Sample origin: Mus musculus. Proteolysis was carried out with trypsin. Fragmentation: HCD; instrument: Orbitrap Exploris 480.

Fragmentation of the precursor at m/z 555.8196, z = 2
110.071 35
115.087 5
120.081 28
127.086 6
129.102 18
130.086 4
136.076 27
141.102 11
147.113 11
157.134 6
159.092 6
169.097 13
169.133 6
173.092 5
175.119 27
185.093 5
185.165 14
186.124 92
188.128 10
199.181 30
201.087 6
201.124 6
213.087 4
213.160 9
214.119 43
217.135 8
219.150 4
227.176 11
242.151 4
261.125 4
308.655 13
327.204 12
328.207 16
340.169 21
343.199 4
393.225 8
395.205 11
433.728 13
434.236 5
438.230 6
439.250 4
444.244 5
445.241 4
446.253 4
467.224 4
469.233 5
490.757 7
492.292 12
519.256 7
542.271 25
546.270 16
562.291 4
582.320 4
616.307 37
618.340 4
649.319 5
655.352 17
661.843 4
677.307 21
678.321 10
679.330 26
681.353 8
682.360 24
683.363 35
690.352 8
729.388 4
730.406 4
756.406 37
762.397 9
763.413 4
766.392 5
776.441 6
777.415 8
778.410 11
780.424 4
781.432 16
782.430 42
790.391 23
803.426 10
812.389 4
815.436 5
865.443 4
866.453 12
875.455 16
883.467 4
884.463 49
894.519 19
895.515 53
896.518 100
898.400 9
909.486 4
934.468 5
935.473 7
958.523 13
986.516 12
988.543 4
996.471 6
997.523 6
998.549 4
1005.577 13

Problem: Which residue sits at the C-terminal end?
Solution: Arginine, symbol R.

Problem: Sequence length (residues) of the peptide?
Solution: A total of 9 residues.

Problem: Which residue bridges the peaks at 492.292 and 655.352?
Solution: Gap: 163.060 | Match: tyrosine (Y) | Residue mass: 163.063

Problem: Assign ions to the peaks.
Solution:
* 120.081 = imm F
* 136.076 = imm Y
* 175.119 = y1
* 199.181 = a2
* 227.176 = b2
* 393.225 = y3
* 433.728 = y7-H2O 2+
* 492.292 = y4
* 655.352 = y5
* 756.406 = y6
* 866.453 = y7-H2O
* 884.463 = y7

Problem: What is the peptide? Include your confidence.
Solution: ILQTYVAFR (prob. 0.99)
Probably mixed in: KVDPSYLMLPGESAR (3+, m/z 554.96): b3 343.199, y5 519.256, y6 616.307, y7 729.388, b7 803.426, b8 934.468